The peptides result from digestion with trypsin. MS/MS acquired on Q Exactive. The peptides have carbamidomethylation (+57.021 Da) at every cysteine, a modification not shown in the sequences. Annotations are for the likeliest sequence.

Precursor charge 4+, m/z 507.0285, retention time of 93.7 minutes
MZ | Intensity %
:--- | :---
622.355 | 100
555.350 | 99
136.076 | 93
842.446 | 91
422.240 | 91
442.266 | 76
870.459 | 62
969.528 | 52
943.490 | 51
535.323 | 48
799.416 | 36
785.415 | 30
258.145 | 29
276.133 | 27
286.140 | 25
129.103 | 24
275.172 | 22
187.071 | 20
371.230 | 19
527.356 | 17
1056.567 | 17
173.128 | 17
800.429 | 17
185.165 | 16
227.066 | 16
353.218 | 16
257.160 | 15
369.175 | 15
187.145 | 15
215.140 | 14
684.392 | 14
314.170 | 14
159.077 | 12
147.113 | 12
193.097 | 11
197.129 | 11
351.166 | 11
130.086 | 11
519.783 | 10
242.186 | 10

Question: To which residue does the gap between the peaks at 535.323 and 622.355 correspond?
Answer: The gap equals 87.032 and corresponds to serine (S), which has a residue mass of 87.032.

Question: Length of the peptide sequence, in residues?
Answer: 18 residues in total.

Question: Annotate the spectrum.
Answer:
| m/z | ion |
|---|---|
| 129.103 | y1-H2O |
| 130.086 | y1-NH3 |
| 136.076 | immonium Y |
| 147.113 | y1 |
| 159.077 | internal-TG |
| 187.071 | internal-DA |
| 187.145 | internal-LT-CO |
| 197.129 | internal-LT-H2O |
| 215.140 | internal-LT |
| 242.186 | b2 |
| 257.160 | y2-H2O |
| 258.145 | y2-NH3 |
| 275.172 | y2 |
| 276.133 | internal-FQ |
| 286.140 | internal-DAV |
| 314.170 | internal-LEA |
| 353.218 | b3-H2O |
| 371.230 | b3 |
| 422.240 | y3 |
| 442.266 | b4 |
| 519.783 | y9-H2O++ |
| 527.356 | a5 |
| 535.323 | y4 |
| 555.350 | b5 |
| 622.355 | y5 |
| 684.392 | b6 |
| 785.415 | y6 |
| 799.416 | b7 |
| 842.446 | y7 |
| 870.459 | b8 |
| 943.490 | y8 |
| 969.528 | b9 |
| 1056.567 | y9 |

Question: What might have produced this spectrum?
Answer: KLEALEDAVLTGYSLFQK, probability 99%

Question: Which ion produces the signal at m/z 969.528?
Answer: m/z 969.528 is labelled b9, which refers to the first 9 residues (KLEALEDAV), charge 1+.

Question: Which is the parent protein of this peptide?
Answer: Merozoite surface protein 1 (MSP1, Q8I0U8), residues 31 to 48.